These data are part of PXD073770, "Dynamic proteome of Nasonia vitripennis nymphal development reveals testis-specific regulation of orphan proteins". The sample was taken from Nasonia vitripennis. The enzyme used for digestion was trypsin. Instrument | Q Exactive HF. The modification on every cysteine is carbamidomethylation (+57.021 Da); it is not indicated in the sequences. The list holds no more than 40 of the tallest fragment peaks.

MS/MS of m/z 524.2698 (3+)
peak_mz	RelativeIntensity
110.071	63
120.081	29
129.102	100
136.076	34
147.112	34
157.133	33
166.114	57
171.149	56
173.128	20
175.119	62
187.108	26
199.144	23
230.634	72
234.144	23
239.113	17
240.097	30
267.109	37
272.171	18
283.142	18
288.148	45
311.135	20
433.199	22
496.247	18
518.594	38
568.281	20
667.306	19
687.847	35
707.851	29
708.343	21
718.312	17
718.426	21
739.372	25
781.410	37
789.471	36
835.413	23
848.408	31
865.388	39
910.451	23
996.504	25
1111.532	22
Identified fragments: 175.119 -> y1 +R; 166.114 -> y2++ +R; 230.634 -> y3++ +E; 288.148 -> y4++ +D; 707.851 -> y12++; 568.281 -> b5; 996.504 -> b9; 1111.532 -> b10 +D; 518.594 -> prec-NH3+++
Peptide call: RPQEGISLDDERR [99%]
Modifications: none; Elemental formula: C63H107N23O24; Theoretical neutral mass: 1569.7859 Da; Intensity explained: 28%; Source protein: Spaetzle domain-containing protein (107980532, A0A7M7IKM1); Species: Nasonia vitripennis